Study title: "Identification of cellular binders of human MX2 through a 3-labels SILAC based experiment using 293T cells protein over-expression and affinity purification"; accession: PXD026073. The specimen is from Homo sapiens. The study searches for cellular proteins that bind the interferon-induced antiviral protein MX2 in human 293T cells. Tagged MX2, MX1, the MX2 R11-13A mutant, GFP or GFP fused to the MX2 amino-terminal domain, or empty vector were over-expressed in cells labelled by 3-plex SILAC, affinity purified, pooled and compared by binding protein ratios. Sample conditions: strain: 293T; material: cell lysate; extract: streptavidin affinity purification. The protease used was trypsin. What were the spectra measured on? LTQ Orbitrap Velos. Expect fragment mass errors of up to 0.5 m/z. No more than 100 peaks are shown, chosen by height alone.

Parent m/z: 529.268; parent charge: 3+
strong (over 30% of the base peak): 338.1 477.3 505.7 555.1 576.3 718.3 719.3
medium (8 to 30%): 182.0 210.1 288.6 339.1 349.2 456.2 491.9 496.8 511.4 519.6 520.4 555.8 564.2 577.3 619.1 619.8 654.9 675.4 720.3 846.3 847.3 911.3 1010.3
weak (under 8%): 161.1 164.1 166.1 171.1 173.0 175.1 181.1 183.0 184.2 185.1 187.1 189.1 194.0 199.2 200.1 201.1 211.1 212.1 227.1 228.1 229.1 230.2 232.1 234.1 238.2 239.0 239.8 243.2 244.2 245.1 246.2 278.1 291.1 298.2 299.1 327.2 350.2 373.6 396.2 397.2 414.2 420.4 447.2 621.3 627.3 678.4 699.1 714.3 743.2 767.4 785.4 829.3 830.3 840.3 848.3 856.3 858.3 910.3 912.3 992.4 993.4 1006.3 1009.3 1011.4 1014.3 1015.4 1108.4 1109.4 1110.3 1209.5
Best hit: TSC[Carbamidomethyl]K[Label:2H(4)]DDEAVVQAPR[Label:13C(6)] (prob. 99%)
Theoretical neutral mass: 1584.7811 Da
Intensity explained: 55%
Bonds covered: 7 of 13
Protein: Nuclear pore complex protein Nup214 (NUP214, P35658)
Location: 1001-1014
Neutral mass: 1584.782 Da
Order not fixed by the main ion series: T1-E7
Peaks accounted for: 181.1 -> y1 | 278.1 -> y2 | 349.2 -> y3 | 477.3 -> y4 | 576.3 -> y5 | 288.6 -> y5++ | 675.4 -> y6 | 338.1 -> y6++ | 840.3 -> b7 | 911.3 -> b8 | 456.2 -> b8++ | 1010.3 -> b9 | 505.7 -> b9++ | 1109.4 -> b10 | 555.1 -> b10++ | 654.9 -> b12++ | 447.2 -> b8-H2O++ | 496.8 -> b9-H2O++ | 619.1 -> b11++ or y11++ | 350.2 -> y3 13C | 577.3 -> y5 13C | 912.3 -> b8 13C | 1011.4 -> b9 13C | 1110.3 -> b10 13C